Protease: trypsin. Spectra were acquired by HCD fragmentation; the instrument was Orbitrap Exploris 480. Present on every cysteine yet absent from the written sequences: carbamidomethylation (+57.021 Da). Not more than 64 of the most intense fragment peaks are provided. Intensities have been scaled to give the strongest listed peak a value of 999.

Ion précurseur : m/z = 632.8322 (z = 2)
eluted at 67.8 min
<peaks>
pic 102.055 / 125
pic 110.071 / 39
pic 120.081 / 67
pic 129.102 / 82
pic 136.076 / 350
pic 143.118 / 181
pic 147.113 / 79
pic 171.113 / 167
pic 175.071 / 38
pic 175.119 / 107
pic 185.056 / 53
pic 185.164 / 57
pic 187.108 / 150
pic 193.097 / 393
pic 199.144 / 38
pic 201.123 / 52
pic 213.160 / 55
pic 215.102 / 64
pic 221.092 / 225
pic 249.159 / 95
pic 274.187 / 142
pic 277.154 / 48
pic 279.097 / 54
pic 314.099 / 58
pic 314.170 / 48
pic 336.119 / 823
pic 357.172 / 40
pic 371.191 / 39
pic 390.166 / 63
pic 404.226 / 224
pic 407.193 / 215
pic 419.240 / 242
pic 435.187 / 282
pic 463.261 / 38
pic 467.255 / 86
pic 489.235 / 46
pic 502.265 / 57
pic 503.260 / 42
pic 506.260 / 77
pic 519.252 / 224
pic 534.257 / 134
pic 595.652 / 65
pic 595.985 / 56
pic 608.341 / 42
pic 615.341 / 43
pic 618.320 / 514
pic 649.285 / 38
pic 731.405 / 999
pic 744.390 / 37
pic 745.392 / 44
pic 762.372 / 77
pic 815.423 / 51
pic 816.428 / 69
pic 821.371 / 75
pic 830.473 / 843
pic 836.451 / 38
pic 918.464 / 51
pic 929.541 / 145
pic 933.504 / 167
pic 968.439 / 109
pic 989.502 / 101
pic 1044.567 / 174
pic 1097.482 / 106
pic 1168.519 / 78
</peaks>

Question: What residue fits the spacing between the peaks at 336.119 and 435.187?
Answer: The gap comes to 99.068. The residue that fits is valine (V), residue mass 99.068.

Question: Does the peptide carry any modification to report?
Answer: No modifications to list.

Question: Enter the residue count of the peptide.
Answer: It has 12 residues.

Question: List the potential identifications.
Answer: GYDVVIVDTAGR, secure, 99%

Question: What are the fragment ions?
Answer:
175.119	y1
404.226	y4
519.252	y5
618.320	y6
731.405	y7
830.473	y8
929.541	y9
1044.567	y10
221.092	b2
336.119	b3
435.187	b4
534.257	b5
193.097	a2
407.193	a4
506.260	a5
185.164	int. VI-CO
187.108	int. DV-CO
199.144	int. VV
213.160	int. VI
215.102	int. DV
279.097	int. YD
314.170	int. DVV
136.076	immonium Y

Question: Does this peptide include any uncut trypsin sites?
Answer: No.

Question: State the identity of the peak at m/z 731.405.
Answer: The signal at m/z 731.405 is annotated y7: the last 7 residues (IVDTAGR), charge 1+.

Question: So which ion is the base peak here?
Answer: Ion: y7. m/z: 731.405. Corresponds to the last 7 residues (IVDTAGR), charge 1+.